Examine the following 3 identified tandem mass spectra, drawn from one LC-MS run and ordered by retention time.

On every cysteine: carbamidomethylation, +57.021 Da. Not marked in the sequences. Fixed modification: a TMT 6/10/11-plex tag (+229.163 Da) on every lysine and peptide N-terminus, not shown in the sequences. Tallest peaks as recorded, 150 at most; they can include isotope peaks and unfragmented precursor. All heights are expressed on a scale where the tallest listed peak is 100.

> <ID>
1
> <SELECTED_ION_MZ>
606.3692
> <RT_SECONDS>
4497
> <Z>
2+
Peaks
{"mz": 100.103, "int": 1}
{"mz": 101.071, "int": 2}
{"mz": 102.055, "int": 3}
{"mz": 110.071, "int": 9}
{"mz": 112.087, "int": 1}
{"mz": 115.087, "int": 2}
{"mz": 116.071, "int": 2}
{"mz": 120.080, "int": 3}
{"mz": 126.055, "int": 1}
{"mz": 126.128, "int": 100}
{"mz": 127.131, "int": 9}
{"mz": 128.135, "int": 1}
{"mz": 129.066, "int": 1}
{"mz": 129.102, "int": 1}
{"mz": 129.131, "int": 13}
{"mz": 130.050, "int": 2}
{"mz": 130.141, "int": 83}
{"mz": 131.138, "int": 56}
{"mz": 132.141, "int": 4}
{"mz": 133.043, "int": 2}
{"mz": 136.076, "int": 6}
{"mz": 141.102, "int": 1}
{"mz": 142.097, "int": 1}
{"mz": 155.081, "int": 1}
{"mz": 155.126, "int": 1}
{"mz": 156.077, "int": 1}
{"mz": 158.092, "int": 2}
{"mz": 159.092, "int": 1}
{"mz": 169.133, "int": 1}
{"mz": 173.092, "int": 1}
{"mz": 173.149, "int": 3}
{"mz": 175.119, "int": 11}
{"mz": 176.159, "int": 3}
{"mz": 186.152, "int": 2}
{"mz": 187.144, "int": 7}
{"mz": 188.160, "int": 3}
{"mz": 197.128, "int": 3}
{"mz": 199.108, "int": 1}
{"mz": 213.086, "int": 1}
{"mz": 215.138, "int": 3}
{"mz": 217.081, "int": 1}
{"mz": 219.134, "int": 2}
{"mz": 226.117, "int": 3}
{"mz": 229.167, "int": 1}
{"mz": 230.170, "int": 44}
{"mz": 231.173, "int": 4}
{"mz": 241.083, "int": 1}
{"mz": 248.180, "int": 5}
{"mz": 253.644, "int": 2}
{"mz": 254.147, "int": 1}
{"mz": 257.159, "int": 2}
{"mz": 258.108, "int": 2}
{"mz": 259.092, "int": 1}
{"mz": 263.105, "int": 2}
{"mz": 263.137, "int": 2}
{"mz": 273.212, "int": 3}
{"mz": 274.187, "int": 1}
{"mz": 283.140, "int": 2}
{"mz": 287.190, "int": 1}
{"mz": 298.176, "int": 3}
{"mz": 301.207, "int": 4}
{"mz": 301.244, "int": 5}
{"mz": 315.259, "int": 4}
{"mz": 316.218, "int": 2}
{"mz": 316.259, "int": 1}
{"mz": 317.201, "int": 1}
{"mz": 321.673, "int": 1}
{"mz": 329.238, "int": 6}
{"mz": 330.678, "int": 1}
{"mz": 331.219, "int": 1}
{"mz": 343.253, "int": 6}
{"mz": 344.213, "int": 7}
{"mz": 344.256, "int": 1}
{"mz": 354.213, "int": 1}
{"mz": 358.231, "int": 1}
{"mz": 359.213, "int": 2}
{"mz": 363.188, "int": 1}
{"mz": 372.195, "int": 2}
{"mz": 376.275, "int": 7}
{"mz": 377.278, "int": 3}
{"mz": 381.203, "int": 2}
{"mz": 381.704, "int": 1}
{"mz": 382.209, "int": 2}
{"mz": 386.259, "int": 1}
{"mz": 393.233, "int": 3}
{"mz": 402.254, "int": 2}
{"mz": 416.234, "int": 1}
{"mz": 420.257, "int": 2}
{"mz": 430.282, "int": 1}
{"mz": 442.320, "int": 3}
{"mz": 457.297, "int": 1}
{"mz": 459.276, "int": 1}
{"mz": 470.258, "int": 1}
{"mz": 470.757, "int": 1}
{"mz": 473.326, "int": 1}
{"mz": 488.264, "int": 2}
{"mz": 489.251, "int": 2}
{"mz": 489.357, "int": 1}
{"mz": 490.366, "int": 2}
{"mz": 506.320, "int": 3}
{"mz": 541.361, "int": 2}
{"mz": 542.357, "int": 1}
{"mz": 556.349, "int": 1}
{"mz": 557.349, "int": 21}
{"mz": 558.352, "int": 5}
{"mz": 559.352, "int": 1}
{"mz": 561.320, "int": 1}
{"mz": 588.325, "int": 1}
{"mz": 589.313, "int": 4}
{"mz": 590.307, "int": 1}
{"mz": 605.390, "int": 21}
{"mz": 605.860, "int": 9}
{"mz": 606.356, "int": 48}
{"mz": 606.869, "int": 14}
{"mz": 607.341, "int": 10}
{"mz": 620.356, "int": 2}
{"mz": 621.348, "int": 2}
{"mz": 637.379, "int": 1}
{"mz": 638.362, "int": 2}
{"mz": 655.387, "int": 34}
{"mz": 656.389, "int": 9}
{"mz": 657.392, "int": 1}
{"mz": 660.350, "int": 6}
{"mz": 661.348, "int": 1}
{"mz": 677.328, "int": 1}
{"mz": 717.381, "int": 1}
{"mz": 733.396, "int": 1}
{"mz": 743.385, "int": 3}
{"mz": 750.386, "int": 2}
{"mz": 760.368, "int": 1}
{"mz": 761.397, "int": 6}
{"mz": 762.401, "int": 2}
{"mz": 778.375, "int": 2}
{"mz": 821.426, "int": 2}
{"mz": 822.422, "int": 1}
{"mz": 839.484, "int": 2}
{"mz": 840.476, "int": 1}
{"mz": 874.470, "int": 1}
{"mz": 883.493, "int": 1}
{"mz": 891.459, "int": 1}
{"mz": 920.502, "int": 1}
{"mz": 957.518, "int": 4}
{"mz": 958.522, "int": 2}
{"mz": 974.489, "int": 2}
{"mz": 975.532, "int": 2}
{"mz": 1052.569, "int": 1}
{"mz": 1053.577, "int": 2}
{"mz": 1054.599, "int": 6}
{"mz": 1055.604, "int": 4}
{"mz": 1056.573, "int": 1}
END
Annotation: y1 175.119; y2 274.187; y4 430.282; y6 655.387; y8 883.493; b1 329.238; b2 442.320; b3 557.349; b6 839.484; y1-NH3 158.092; y2-NH3 257.159; y6-NH3 638.362; a1 301.244; int. PQG 283.140; int. PQGV 382.209; imm(Q) 101.071; imm(R-NH3) 112.087; intact tag 230.170; tag reporter 126.128; tag reporter 127.131; tag reporter 128.135; tag reporter 129.131; tag reporter 130.141; tag reporter 131.138; tag reporter iso1 132.141; intact tag iso1 231.173; b3 iso1 558.352; b3 iso2 559.352; y6 iso1 656.389; y6 iso2 657.392
Top hit: VLDPQGVVR
Estimated confidence: secure, 99%
Formula: C51[13C]4H95N14[15N]O15 | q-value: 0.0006 | Neutral mass: 1210.724 Da

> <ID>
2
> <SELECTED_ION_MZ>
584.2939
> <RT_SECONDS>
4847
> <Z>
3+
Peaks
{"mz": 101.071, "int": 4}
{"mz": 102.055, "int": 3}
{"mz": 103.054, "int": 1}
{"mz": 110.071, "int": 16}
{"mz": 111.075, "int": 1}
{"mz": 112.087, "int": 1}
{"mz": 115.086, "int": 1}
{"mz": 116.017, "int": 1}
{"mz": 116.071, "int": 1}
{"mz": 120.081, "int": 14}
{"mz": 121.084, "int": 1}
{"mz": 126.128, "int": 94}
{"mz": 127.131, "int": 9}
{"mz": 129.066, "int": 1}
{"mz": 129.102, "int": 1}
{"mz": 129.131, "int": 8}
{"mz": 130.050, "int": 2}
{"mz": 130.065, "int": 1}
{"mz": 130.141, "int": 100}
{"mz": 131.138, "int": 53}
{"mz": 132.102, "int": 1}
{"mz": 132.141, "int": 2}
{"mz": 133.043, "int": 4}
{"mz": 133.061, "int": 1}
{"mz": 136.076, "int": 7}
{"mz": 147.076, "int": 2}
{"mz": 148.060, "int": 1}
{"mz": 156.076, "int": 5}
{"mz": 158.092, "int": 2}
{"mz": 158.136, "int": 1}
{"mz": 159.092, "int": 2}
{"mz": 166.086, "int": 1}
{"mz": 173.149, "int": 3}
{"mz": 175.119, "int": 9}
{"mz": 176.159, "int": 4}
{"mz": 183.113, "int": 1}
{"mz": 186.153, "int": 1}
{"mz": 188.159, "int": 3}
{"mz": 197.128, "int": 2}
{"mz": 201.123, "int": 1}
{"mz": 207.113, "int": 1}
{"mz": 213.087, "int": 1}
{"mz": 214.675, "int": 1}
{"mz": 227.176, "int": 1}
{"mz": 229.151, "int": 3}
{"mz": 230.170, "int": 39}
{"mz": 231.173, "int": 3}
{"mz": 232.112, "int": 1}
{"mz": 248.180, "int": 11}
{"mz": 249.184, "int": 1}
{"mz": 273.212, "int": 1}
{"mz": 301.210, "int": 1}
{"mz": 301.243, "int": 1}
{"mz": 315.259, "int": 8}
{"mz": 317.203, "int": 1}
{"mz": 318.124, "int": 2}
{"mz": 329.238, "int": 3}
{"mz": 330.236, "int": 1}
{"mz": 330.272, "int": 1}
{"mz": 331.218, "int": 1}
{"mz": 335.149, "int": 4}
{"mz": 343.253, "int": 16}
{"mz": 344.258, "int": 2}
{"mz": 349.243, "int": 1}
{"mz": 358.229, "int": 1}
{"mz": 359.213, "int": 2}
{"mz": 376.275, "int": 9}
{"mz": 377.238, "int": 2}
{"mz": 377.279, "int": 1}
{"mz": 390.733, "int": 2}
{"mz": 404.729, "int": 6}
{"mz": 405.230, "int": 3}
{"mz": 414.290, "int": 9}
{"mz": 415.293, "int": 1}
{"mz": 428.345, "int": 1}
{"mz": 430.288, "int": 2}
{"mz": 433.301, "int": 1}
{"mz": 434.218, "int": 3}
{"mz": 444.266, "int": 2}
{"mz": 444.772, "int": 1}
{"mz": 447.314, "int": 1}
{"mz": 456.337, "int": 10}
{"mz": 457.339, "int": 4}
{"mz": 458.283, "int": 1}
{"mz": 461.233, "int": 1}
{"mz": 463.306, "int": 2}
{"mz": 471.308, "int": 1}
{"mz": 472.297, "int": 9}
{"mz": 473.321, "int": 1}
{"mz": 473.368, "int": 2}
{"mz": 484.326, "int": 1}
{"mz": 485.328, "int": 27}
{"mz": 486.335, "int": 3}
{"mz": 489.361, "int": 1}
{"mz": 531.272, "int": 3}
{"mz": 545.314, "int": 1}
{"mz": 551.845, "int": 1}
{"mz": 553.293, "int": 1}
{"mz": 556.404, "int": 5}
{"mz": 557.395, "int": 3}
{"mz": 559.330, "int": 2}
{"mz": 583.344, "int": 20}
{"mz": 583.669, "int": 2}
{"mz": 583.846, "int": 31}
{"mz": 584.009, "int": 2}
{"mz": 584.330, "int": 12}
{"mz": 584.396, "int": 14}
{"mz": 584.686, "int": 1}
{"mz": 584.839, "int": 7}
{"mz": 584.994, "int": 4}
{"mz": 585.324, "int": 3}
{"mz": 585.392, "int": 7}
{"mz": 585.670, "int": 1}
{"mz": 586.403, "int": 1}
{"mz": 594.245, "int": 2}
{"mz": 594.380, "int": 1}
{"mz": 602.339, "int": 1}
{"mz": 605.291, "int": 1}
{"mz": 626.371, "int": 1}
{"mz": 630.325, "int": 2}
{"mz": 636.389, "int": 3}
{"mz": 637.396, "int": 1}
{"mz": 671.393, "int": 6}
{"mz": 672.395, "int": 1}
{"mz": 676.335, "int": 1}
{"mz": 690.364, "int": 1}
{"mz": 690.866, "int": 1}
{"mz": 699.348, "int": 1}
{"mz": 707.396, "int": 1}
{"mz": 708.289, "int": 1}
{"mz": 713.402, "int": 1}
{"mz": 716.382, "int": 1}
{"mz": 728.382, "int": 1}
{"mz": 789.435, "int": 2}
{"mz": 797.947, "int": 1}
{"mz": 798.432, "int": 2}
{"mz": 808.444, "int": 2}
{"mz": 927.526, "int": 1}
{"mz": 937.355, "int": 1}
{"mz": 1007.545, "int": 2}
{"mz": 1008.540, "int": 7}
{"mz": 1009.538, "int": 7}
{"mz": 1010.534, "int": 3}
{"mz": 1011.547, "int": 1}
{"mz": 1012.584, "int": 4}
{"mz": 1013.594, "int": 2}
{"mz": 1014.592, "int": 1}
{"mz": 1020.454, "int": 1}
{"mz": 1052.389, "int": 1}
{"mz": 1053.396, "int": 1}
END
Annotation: y1 175.119; y2 335.149; y3 434.218; y4 594.245; y5 708.289; y7 937.355; y8 1052.389; b1 343.253; b2 456.337; b6 927.526; y1-NH3 158.092; y2-NH3 318.124; a1 315.259; a2 428.345; a3 556.404; imm(Q) 101.071; imm(R-NH3) 112.087; imm(C(cam)) 133.043; intact tag 230.170; tag reporter 126.128; tag reporter 127.131; tag reporter 129.131; tag reporter 130.141; tag reporter 131.138; tag reporter iso1 132.141; intact tag iso1 231.173; b1 iso1 344.258; b2 iso1 457.339; y8 iso1 1053.396
Top hit: LIQIDDNNCVCR with an M+2 precursor
Estimated confidence: secure, 99%
Formula: C68[13C]4H122N21[15N]O24S2 | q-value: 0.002 | Neutral mass: 1749.860 Da (M+2 peak)

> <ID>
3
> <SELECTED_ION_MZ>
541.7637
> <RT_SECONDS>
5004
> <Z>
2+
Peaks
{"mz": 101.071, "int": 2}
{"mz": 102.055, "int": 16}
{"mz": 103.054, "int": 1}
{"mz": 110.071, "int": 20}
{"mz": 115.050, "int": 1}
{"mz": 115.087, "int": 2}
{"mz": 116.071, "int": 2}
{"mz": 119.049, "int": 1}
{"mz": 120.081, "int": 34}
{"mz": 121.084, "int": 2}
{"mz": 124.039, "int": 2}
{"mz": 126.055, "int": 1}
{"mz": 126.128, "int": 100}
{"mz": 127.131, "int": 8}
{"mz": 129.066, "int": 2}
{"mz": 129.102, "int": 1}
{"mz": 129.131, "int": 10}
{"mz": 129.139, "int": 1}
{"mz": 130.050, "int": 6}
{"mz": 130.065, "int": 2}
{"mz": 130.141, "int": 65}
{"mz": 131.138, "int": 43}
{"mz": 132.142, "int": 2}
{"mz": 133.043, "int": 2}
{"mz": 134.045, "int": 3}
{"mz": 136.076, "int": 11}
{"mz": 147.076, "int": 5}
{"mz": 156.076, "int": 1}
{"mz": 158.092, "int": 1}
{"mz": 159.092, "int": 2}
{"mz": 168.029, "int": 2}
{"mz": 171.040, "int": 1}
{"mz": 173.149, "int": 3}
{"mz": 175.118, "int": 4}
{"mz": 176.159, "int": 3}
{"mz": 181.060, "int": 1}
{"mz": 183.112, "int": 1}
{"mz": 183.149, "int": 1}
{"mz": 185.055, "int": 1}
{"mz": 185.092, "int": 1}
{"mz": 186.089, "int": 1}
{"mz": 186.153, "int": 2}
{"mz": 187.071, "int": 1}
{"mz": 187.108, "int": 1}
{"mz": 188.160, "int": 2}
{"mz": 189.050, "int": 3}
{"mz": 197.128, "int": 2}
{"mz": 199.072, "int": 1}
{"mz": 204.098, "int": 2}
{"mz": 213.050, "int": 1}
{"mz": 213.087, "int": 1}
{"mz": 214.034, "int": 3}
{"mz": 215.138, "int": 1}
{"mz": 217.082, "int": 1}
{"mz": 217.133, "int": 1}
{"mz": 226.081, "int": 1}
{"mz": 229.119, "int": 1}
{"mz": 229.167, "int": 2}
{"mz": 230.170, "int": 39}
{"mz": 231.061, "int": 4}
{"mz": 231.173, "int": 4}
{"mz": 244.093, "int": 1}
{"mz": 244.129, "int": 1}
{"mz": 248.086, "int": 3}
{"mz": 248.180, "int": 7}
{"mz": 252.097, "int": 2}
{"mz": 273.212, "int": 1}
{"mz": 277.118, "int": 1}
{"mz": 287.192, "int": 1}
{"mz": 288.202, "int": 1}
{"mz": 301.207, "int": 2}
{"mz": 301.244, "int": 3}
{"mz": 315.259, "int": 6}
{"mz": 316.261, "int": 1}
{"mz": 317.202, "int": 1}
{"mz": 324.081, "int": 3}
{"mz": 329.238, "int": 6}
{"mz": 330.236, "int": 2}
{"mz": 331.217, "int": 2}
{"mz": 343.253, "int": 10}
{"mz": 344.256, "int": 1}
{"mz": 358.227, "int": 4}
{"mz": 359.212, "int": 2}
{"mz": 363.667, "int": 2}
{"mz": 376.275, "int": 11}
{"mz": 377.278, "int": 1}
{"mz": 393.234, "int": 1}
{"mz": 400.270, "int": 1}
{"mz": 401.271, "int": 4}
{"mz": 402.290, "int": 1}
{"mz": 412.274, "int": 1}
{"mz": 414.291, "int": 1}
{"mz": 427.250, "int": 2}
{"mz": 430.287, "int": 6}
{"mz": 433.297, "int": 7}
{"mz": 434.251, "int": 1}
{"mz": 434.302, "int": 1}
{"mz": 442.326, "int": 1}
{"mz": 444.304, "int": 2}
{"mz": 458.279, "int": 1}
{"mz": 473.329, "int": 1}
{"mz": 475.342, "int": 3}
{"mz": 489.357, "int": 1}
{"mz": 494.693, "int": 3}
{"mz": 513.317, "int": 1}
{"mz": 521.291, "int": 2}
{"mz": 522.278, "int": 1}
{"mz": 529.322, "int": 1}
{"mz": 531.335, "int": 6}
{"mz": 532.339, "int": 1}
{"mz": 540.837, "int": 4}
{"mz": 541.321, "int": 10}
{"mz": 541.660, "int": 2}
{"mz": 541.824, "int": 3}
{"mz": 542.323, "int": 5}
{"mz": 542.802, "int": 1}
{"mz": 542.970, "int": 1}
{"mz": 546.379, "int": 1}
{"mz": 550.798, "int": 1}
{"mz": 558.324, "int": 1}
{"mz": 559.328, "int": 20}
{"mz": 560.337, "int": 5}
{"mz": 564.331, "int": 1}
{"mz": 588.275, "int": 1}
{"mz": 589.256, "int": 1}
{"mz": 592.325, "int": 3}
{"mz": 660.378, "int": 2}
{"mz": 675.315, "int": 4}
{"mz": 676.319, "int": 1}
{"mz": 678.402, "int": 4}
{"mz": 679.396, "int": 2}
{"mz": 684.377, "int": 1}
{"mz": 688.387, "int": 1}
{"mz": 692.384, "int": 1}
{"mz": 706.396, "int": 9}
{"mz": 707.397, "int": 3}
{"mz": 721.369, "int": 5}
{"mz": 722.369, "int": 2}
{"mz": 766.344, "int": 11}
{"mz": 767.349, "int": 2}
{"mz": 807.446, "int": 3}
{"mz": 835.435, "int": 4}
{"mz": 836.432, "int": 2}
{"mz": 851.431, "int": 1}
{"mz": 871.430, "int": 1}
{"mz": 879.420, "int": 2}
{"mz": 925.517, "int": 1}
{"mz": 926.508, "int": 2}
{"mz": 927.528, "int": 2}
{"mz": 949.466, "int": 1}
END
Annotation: y1 134.045; y2 248.086; b1 343.253; b2 430.287; b3 559.328; b4 706.396; b5 835.435; b6 949.466; y2-NH3 231.061; b2-H2O 412.274; b4-H2O 688.387; a1 315.259; a2 402.290; a3 531.335; a4 678.402; a5 807.446; imm(E) 102.055; imm(F) 120.081; intact tag 230.170; tag reporter 126.128; tag reporter 127.131; tag reporter 129.131; tag reporter 129.139; tag reporter 130.141; tag reporter 131.138; imm(F) iso1 121.084; tag reporter iso1 132.142; intact tag iso1 231.173; a1 iso1 316.261; b1 iso1 344.256; a3 iso1 532.339; b4 iso1 707.397; b5 iso1 836.432
Top hit: ISEFEND
Estimated confidence: probable, 95%
Formula: C44[13C]4H72N9[15N]O18 | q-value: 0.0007 | Neutral mass: 1081.513 Da

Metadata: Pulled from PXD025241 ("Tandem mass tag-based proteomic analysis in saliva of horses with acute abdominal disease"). In terms of species, the sample is from Equus caballus. Sample conditions: material: saliva; mixed conditions: acute abdominal disease and healthy horses with pooled internal standard. The peptides come from proteins digested with trypsin. Measured on Q Exactive Plus.